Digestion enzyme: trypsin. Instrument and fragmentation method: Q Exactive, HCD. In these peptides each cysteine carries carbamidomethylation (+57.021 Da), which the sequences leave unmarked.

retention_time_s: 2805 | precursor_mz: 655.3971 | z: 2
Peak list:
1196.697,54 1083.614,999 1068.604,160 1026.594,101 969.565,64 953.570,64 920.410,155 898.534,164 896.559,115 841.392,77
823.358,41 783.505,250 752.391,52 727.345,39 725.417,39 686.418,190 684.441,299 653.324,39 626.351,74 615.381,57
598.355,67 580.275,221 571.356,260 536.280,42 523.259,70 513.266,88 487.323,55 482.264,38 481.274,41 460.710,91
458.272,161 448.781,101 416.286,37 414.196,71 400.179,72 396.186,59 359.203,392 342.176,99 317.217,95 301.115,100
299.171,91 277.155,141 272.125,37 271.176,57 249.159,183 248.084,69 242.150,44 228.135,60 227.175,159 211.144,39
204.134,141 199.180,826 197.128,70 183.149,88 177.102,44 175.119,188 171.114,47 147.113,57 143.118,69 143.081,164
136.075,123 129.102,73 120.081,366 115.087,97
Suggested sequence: IIGGADVILVPSR (confidence 0.99)
PTMs: none | Intensity explained: 55% | Cleavages seen: 11 of 12 | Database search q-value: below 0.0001 | Precursor neutral mass: 1308.780 Da | Stretches of unproven order: P11-S12
Peak assignments: 1083.614 = y11; 199.180 = a2; 359.203 = y3; 684.441 = y6; 571.356 = y5; 783.505 = y7; 175.119 = y1; 898.534 = y8; 458.272 = y4; 227.175 = b2; 1026.594 = y10; 301.115 = int(GGAD); 342.176 = y3-NH3; 299.171 = int(IGGA); 626.351 = b7; 197.128 = int(VP); 143.118 = int(IG-CO); 598.355 = a7; 969.565 = y9; 228.135 = int(IGG); 1196.697 = y12; 171.114 = int(IG)